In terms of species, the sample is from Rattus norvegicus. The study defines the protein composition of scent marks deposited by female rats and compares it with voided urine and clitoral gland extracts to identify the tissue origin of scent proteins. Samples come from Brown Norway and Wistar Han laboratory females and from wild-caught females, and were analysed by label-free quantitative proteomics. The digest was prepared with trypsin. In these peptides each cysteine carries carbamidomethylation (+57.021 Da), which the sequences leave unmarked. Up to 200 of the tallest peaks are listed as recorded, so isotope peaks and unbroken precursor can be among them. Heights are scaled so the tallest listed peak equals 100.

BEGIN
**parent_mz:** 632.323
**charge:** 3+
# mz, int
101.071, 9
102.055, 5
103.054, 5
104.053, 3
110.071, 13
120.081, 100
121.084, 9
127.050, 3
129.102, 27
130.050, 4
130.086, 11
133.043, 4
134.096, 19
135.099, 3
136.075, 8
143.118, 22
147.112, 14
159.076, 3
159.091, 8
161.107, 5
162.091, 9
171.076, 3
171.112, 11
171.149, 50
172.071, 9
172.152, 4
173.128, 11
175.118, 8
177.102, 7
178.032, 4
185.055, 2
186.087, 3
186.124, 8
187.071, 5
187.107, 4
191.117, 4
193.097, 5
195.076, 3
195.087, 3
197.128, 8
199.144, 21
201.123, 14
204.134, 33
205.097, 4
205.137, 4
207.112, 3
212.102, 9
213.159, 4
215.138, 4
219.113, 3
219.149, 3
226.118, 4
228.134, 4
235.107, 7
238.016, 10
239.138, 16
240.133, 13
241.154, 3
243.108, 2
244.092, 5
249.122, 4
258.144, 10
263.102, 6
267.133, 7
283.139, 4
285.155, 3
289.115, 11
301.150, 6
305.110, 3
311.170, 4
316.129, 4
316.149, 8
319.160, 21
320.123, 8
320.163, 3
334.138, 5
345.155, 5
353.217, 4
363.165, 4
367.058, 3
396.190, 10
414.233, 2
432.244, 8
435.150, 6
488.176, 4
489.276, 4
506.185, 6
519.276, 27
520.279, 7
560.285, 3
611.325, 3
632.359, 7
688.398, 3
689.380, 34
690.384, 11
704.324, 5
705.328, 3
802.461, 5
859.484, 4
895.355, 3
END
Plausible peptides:
#1 VVADGFDFANGIGISLDGK: 99%
Elemental formula: C85H131N21O28
Theoretical neutral mass: 1893.9472 Da
Bonds covered: 10 of 18
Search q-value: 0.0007
Protein's organism: Rattus norvegicus
Residues whose order the peaks leave open: A3-D7, F8-N10, G13-I14
Fragment annotation: imm. F at 120.081, imm. F iso1 at 121.084, y1-H2O at 129.102, y1-NH3 at 130.086, internal-VA-CO at 143.118, y1 at 147.112, internal-AD-CO at 159.076, internal-VA at 171.112, a2 at 171.149, internal-NG at 172.071, a2 iso1 at 172.152, internal-IS-CO at 173.128, internal-GF-CO at 177.102, internal-AN at 186.087, y2-H2O at 186.124, internal-AD at 187.071, y2-NH3 at 187.107, internal-FA-CO at 191.117, b2 at 199.144, internal-IS at 201.123, y2 at 204.134, internal-GF at 205.097, y2 iso1 at 205.137, internal-FA at 219.113, internal-GIG at 228.134, internal-FD-CO at 235.107, internal-GIS-H2O at 240.133, internal-ANG at 243.108, internal-ADG at 244.092, internal-GIS at 258.144, internal-FD at 263.102, internal-NGI at 285.155, y3-H2O at 301.150, internal-SLD at 316.149, y3 at 319.160, internal-DGF at 320.123, y3 iso1 at 320.163, internal-DFA at 334.138, y4-H2O at 414.233, y4 at 432.244, internal-DGFD at 435.150, y5 at 519.276, y5 iso1 at 520.279, y7 at 689.380, y7 iso1 at 690.384, b7 at 704.324, b7 iso1 at 705.328, y8 at 802.461, y9 at 859.484